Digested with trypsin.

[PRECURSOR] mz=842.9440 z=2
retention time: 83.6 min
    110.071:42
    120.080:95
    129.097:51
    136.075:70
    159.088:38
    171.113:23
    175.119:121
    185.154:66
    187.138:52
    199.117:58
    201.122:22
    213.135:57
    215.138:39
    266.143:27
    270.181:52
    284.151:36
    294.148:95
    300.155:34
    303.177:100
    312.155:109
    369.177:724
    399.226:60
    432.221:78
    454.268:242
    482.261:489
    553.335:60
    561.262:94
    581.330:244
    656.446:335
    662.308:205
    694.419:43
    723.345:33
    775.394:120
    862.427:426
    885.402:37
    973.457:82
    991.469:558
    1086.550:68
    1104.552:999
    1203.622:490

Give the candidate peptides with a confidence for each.
[-17.0265]-QTVGLVLESLTEEQR - near certain, 99%

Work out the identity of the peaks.
m/z 171.113: internal-GL
m/z 175.119: y1+
m/z 201.122: internal-TV
m/z 215.138: internal-LT
m/z 270.181: internal-VGL
m/z 294.148: b3-H2O+
m/z 303.177: y2+
m/z 312.155: b3+
m/z 369.177: b4+
m/z 432.221: y3+
m/z 454.268: a5+
m/z 482.261: b5+
m/z 553.335: a6+
m/z 561.262: y4+
m/z 581.330: b6+
m/z 662.308: y5+
m/z 694.419: b7+
m/z 775.394: y6+
m/z 862.427: y7+
m/z 973.457: y8-H2O+
m/z 991.469: y8+
m/z 1086.550: y9-H2O+
m/z 1104.552: y9+
m/z 1203.622: y10+

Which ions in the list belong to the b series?
b3, b4, b5, b6 and b7.

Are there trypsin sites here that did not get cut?
Missed cleavages: none.